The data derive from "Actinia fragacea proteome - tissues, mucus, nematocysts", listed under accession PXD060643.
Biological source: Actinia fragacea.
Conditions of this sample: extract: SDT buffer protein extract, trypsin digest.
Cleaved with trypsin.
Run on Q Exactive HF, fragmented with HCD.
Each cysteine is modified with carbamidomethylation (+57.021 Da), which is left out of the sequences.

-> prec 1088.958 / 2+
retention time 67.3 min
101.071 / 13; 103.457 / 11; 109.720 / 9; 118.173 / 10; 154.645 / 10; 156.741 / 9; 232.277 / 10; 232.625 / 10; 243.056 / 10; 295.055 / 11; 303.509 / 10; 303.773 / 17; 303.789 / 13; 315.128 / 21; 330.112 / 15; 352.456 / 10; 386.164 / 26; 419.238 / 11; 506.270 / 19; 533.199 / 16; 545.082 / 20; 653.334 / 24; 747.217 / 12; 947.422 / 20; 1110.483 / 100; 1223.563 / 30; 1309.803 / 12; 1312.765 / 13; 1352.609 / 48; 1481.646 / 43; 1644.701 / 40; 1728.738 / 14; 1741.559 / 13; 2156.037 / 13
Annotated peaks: no assignments
Sequence: no reliable match
Observed mass: 2175.901 Da